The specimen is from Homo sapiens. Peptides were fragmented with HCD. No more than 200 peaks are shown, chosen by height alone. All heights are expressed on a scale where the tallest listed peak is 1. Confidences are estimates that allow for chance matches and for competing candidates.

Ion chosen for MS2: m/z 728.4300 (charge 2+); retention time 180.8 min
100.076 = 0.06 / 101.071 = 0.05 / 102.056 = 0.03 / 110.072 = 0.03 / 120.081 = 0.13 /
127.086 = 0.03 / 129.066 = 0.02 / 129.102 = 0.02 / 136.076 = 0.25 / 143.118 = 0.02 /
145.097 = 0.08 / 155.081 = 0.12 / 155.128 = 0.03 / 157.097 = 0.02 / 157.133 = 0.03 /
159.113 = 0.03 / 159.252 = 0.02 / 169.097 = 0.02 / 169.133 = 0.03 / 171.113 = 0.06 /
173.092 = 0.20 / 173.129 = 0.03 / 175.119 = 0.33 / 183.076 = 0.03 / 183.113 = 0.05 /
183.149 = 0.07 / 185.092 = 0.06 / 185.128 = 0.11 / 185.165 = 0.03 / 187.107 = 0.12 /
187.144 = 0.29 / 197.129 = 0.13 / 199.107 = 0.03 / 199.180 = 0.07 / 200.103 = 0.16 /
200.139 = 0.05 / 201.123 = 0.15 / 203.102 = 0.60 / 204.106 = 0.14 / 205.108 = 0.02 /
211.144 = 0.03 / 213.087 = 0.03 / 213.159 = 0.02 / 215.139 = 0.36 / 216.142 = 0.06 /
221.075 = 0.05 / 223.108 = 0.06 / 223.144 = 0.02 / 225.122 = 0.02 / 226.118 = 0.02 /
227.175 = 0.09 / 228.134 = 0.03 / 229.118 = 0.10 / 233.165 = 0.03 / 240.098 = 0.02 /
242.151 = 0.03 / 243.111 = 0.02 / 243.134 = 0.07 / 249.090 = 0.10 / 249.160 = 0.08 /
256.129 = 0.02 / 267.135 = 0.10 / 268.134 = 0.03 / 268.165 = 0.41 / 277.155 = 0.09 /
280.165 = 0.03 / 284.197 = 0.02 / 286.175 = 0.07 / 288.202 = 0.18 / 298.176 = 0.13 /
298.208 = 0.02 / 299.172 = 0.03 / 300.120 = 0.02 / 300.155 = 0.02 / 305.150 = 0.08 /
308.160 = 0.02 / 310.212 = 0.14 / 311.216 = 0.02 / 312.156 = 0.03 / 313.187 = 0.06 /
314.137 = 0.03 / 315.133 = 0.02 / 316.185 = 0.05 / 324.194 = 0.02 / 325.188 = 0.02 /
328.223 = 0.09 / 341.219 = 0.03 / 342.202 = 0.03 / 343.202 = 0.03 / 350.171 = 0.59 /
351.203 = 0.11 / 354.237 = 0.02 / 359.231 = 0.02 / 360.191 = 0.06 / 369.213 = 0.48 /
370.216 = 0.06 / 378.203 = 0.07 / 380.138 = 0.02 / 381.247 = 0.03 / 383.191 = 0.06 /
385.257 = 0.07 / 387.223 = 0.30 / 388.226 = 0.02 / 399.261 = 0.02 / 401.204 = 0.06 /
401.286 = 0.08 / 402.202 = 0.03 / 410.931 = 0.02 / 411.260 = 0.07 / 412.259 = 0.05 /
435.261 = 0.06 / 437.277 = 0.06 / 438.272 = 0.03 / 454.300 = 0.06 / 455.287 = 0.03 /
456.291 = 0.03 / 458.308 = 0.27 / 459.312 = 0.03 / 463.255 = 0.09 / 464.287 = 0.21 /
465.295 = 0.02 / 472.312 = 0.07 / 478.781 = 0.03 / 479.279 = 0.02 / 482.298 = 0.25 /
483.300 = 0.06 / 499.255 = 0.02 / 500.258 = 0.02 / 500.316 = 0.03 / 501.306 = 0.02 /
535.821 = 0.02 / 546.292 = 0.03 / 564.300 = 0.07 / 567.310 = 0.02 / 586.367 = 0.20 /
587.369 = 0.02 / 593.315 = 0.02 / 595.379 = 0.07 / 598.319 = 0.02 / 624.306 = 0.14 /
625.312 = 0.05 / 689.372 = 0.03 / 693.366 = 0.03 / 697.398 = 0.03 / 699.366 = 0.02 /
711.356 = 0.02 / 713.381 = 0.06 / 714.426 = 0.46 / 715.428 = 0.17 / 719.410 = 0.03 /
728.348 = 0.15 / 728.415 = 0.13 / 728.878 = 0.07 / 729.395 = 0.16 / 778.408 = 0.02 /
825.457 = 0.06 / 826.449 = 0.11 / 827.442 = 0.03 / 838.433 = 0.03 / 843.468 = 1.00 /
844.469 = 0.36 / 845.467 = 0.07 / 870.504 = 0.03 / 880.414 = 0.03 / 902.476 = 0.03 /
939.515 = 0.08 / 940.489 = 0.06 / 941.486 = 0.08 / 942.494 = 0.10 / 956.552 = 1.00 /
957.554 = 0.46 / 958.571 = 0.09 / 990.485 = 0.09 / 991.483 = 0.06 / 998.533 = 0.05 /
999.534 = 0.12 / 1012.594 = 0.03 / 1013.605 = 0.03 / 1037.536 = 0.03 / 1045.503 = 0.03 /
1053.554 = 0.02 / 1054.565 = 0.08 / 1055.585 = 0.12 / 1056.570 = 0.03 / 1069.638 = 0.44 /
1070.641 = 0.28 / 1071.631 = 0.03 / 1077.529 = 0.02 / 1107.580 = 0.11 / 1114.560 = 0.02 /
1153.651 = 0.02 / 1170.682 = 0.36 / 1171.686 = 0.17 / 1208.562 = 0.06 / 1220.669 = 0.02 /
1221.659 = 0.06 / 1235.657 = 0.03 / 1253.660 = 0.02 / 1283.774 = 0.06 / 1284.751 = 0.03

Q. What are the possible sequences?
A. ATLTLLEQQGLIR
Confidence in the match: 0.99
Other contenders: none found

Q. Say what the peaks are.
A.
101.071,immonium Q
102.056,immonium E
143.118,int(GL-CO)
145.097,a2
155.081,b2-H2O
171.113,int(GL)
173.092,b2
175.119,y1
187.144,int(TL-CO)
197.129,int(TL-H2O)
199.180,int(LL-CO)
215.139,int(TL)
216.142,int(TL) isotope
225.122,int(LE-H2O)
227.175,int(LL)
243.134,int(LE)
268.165,b3-H2O
284.197,int(GLI)
286.175,b3
288.202,y2
298.176,int(TLT-H2O)
299.172,int(QGL)
310.212,int(LTL-H2O)
311.216,int(LTL-H2O) isotope
316.185,int(TLT)
328.223,int(LTL)
359.231,a4
369.213,b4-H2O
370.216,b4-H2O isotope
387.223,b4
388.226,b4 isotope
401.286,y3
458.308,y4
459.312,y4 isotope
478.781,y8++
479.279,y8++ isotope
482.298,b5-H2O
483.300,b5-H2O isotope
586.367,y5
587.369,y5 isotope
595.379,b6-H2O
697.398,y6-NH3
714.426,y6
715.428,y6 isotope
825.457,y7-H2O
826.449,y7-NH3
843.468,y7
844.469,y7 isotope
845.467,y7 2nd isotope
939.515,y8-NH3
956.552,y8
957.554,y8 isotope
1069.638,y9
1070.641,y9 isotope
1153.651,y10-NH3
1170.682,y10
1171.686,y10 isotope
1283.774,y11

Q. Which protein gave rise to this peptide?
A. Phosphoenolpyruvate carboxykinase [GTP], mitochondrial (PCK2, Q16822), residues 72 to 84.

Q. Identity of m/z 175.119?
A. m/z 175.119 is labelled y1, which refers to the last residue (R), charge 1+.